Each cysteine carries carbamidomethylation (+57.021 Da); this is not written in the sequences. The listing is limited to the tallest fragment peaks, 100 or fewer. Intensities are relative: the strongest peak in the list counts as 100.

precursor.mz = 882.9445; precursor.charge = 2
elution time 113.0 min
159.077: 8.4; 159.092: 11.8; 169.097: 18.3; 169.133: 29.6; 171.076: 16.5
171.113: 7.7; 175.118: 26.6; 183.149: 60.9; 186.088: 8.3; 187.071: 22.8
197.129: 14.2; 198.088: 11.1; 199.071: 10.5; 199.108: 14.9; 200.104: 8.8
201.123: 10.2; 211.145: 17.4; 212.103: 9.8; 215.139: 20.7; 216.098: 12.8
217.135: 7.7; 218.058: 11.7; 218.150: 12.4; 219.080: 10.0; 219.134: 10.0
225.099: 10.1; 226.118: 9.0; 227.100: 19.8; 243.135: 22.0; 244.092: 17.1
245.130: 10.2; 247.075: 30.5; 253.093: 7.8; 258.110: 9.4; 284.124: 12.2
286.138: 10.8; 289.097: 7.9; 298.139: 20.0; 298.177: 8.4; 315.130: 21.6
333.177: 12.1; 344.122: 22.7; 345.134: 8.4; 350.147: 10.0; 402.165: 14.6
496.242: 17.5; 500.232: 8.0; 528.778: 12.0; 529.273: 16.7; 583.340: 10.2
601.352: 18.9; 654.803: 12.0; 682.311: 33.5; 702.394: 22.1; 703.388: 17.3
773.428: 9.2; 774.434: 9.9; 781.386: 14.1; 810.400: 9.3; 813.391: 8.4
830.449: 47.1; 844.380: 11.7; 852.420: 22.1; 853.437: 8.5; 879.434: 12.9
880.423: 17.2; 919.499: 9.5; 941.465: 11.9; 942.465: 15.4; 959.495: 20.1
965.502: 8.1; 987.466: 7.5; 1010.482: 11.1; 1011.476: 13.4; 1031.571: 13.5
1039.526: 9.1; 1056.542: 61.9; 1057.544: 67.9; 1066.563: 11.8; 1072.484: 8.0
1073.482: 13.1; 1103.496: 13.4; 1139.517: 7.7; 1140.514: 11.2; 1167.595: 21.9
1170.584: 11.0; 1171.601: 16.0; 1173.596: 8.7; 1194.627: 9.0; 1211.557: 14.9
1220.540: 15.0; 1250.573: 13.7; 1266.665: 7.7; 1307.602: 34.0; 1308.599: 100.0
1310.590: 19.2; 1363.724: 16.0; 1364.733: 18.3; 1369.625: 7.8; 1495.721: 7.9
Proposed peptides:
#1 ADQSPVTTLAVWYDAK | very high
Formula: C80H121N19O26
Precursor error: +0.8 ppm
Share of listed intensity explained: 17%
Backbone bonds with an ion: 13 of 15
Taxon: Cupriavidus metallidurans
Residues the ladder does not order: A1-D2, A15-K16
Annotated peaks: 159.08: a2, 159.09: imm W, 187.07: b2, 201.12: y2-NH3, 218.15: y2, 315.13: b3, 333.18: y3, 402.17: b4, 496.24: y4, 682.31: y5, 781.39: y6, 852.42: y7, 965.50: y8, 1066.56: y9, 1167.60: y10, 1266.67: y11, 1363.72: y12, 1364.73: y12 13C
Another precursor seems to contribute: IEAGEVEDVLMGCANPEGATGANIAR/3 at m/z 882.08, with 175.12: y1, 243.14: b2, 500.23: b5, 773.43: y8, 830.45: y9, 959.50: y10, 1056.54: y11, 1170.58: y12

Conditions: Sample source (organism): Cupriavidus metallidurans CH34. Sample details: medium: Tris-buffered mineral salt medium with sodium gluconate. The peptides result from digestion with trypsin. Data were collected with HCD fragmentation on Orbitrap Exploris 480.